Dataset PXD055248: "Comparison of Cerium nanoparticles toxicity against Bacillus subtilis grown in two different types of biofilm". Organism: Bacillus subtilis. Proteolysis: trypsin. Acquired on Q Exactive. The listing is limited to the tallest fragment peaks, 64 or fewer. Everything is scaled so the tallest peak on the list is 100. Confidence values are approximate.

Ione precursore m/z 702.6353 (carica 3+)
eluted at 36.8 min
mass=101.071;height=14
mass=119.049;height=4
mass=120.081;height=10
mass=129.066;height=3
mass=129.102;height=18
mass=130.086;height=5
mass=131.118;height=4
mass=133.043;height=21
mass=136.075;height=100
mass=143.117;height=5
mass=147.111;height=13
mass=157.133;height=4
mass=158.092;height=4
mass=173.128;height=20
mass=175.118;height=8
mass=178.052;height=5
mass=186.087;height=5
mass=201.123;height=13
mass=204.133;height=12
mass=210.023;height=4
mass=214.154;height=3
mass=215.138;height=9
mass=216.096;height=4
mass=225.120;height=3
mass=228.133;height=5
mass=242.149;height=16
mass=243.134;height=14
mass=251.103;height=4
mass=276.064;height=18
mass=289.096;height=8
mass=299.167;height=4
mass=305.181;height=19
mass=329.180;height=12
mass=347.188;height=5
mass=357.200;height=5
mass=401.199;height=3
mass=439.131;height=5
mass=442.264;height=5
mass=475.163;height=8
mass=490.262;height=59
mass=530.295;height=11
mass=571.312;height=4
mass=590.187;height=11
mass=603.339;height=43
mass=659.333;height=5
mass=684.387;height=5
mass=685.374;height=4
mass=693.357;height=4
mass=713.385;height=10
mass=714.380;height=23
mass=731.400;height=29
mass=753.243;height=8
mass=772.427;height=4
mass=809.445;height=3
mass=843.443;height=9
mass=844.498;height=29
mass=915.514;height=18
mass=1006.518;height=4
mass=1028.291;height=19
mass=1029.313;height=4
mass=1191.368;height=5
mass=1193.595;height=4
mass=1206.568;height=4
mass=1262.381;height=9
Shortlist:
- GAC(+57.02)DADYC(+57.02)DYALQIGQTGK | 0.99
Mods: carbamidomethylation on C3 and carbamidomethylation on C8
Molecular formula: C87H132N24O33S2
Matched intensity: 71%
Organism: Bacillus subtilis
Measured neutral mass: 2104.884 Da
Fragment assignments: a2 at 101.071, b2 at 129.066, y1-H2O at 129.102, y1-NH3 at 130.086, Imm-C(cam) at 133.043, Imm-Y at 136.075, y1 at 147.111, internal GQ-CO at 158.092, internal GQ at 186.087, y2 at 204.133, internal LQ-CO at 214.154, internal LQ at 242.149, internal C(+57.02)D at 276.064, b3 at 289.096, y3 at 305.181, y7-H2O++ at 357.200, b5 at 475.163, y5 at 490.262, b6 at 590.187, y6 at 603.339, y7-H2O at 713.385, y7-NH3 at 714.380, y7 at 731.400, b7 at 753.243, y8 at 844.498, y9 at 915.514, b9 at 1028.291, b10 at 1191.368, y11 at 1193.595